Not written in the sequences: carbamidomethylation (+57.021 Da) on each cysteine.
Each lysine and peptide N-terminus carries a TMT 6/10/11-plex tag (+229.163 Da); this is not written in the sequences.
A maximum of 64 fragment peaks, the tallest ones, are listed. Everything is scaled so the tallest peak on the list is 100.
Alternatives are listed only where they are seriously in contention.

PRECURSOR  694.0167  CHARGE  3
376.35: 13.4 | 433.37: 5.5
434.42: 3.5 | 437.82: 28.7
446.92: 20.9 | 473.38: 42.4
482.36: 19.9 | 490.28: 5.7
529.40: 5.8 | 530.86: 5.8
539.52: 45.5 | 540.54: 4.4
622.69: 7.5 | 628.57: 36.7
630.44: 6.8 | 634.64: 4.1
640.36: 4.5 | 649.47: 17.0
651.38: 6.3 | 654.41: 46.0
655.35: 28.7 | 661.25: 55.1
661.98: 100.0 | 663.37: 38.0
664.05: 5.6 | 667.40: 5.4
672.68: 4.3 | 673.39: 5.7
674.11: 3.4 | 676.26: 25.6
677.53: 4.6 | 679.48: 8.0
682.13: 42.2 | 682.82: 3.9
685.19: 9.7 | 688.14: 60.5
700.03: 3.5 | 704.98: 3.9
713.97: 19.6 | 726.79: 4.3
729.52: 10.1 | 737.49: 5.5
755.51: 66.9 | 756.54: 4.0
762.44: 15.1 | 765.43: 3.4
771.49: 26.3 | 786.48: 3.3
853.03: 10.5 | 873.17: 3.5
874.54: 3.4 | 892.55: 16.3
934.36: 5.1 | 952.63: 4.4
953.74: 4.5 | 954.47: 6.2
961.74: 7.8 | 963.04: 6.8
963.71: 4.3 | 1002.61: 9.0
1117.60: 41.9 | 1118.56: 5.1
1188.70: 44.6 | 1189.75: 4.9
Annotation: [(376.35, "y1"), (539.52, "y2"), (654.41, "y3"), (755.51, "y4"), (892.55, "y5"), (446.92, "y5^2"), (963.71, "y6"), (482.36, "y6^2"), (676.26, "y10^2"), (529.40, "b3"), (628.57, "b4"), (729.52, "b5"), (786.48, "b6"), (1002.61, "b8"), (1117.60, "b9"), (1188.70, "b10"), (663.37, "b11^2"), (713.97, "b12^2"), (771.49, "b13^2"), (853.03, "b14^2"), (737.49, "y4-H2O"), (874.54, "y5-H2O"), (762.44, "b13-H2O^2"), (688.14, "precursor-H2O^3"), (540.54, "y2 13C"), (756.54, "y4 13C"), (1118.56, "b9 13C"), (1189.75, "b10 13C")]
Top candidate: NNAVTGSEDAHTDYK 99%
Elemental formula: C82[13C]8H140N22[15N]2O32
Theoretical neutral mass: 2079.0275 Da
Precursor error: +0.4 ppm
Cleavages seen: 11 of 14
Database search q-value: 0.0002
Observed mass: 2079.028 Da

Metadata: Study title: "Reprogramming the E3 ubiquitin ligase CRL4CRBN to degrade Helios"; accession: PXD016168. The sample was taken from Homo sapiens. Conditions of this sample: run type: fraction series; strain: Jurkat; material: cells; health: T-cell acute lymphoblastic leukemia cell line; time: 4 hours; tmt channels: vehicle (DMSO) x3, ALV1 1 µM, ALV2 1 µM; fraction: 18. The protease used was trypsin. Mass spectrometer: Orbitrap Fusion Lumos. Fragmentation method: CID. Fragments were measured at unit resolution, so match them within 0.5 m/z.